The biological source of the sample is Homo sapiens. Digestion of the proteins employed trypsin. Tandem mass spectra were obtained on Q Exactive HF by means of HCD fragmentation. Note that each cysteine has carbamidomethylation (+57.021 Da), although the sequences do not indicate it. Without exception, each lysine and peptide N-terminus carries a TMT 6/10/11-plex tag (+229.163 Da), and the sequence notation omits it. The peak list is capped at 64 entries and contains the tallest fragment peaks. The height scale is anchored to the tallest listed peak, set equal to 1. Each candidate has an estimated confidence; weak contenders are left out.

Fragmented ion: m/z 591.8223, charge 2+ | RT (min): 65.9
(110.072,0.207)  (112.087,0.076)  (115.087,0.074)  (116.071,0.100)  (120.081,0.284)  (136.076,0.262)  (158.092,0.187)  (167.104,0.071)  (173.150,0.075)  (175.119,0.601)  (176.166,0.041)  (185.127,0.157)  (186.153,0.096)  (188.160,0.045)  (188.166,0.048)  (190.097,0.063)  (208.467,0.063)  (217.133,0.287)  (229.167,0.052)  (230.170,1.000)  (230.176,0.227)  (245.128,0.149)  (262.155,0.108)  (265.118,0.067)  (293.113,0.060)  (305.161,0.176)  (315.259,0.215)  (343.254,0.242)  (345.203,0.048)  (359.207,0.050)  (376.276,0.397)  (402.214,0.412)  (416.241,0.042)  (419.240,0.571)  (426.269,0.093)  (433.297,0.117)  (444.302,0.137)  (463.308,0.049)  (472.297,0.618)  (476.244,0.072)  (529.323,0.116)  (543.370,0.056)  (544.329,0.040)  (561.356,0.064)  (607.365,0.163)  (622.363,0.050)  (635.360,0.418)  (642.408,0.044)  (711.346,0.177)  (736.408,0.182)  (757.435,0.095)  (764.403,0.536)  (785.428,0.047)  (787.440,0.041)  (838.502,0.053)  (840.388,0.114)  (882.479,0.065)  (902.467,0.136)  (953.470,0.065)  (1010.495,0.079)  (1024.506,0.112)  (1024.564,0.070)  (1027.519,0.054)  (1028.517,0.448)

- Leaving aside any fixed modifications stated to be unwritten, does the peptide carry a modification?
  No modifications to list.

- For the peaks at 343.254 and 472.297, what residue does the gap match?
  The spacing comes out at 129.043. That corresponds to glutamate (E), residue mass 129.043.

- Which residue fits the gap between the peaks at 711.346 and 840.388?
  The difference is 129.042, which corresponds to glutamate (E), residue mass 129.043.

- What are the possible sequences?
  * IEYEPFR (confidence 98%)

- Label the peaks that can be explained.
  112.087 -> imm R-17, 120.081 -> imm F, 136.076 -> imm Y, 158.092 -> y1-17, 175.119 -> y1, 217.133 -> PF-28 internal, 230.170 -> tag ion, 245.128 -> PF internal, 265.118 -> EY-28 internal, 293.113 -> EY internal, 305.161 -> y2-17, 315.259 -> a1, 343.254 -> b1, 402.214 -> y3-17, 419.240 -> y3, 444.302 -> a2, 472.297 -> b2, 607.365 -> a3, 635.360 -> b3, 711.346 -> y5, 736.408 -> a4, 764.403 -> b4, 840.388 -> y6

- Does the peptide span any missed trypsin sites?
  It has none.

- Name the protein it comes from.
  Probable ATP-dependent RNA helicase DDX46 (DDX46, Q7L014), residues 326 to 332.